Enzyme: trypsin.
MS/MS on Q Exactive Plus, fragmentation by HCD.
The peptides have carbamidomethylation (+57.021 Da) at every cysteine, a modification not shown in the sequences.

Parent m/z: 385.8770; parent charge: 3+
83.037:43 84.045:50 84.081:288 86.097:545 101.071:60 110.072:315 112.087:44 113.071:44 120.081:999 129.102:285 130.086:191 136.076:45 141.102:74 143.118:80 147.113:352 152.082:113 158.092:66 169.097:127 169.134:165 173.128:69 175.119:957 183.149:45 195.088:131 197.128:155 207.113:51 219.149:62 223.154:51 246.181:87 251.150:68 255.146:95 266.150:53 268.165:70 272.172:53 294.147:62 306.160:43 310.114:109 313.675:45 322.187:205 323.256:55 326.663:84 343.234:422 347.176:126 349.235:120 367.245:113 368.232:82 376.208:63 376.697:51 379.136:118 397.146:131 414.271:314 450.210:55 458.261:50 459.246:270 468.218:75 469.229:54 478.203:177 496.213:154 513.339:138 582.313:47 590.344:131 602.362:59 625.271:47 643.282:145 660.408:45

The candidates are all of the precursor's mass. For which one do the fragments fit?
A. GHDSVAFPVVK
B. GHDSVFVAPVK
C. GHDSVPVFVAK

B fits best. Count of matched b and y ions: 8 for A, 11 for B and 6 for C.

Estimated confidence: 99%
Identified fragments: imm. F at 120.081; y3 at 343.234; y1 at 147.113; imm. H at 110.072; y4 at 414.271; imm. K-NH3 at 84.081; y1-H2O at 129.102; y1-NH3 at 130.086; b5-H2O at 478.203; internal PV-CO at 169.134; internal PV at 197.128; b5 at 496.213; b6 at 643.282; y5 at 513.339; b2 at 195.088; b4 at 397.146; internal AP at 169.097; b4-H2O at 379.136; b3 at 310.114; y2 at 246.181; a5 at 468.218; internal AP-CO at 141.102; internal VAP at 268.165; b6-H2O at 625.271; y6 at 660.408